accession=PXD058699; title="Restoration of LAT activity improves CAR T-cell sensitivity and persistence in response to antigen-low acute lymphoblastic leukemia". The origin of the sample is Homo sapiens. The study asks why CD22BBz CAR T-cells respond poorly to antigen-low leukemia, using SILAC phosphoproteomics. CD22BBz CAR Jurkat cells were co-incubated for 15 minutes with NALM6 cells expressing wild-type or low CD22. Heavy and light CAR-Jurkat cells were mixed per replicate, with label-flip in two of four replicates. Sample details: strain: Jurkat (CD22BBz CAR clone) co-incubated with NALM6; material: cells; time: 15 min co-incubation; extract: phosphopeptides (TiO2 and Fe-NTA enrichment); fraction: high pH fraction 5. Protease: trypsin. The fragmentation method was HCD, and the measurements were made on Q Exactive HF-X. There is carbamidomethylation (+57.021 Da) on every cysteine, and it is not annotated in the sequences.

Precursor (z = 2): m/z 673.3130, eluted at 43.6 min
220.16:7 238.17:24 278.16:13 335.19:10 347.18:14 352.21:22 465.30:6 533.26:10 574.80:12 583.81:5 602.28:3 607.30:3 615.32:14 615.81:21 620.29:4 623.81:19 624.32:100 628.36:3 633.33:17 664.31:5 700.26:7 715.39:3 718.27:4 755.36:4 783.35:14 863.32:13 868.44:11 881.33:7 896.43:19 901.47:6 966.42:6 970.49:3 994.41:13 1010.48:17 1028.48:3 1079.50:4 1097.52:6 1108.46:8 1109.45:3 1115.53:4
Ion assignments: {"y2-H2O": 220.16, "y2": 238.17, "b2": 278.16, "y3-NH3": 335.19, "b3-H3PO4": 347.18, "y3": 352.21, "y4": 465.30, "b4-H3PO4": 533.26, "b5-H3PO4": 620.29, "parent-H3PO4^2": 624.32, "y5": 628.36, "parent-H2O^2": 664.31, "b5-H2O": 700.26, "y6": 715.39, "b5": 718.27, "b6-H3PO4": 783.35, "b6-H2O": 863.32, "b6": 881.33, "b7-H3PO4": 896.43, "y7": 901.47, "a7": 966.42, "y8-H3PO4": 970.49, "b7": 994.41, "b8-H3PO4": 1010.48, "b9-H3PO4": 1097.52, "b8": 1108.46}
Top candidate: R[Label:13C(6)]DS[Phospho]WSYINSK[Label:2H(4)] (confidence 99%)
Modifications: a heavy SILAC label on R1, phosphorylation on S3 and a SILAC label on K10; Chemical formula: C49[13C]6H79[2H]4N16O21P; Calculated mass: 1344.6109 Da; Bond coverage: 7 of 9; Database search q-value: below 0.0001; Protein: Integrin alpha-4 (ITGA4, P13612); Location: 1019-1028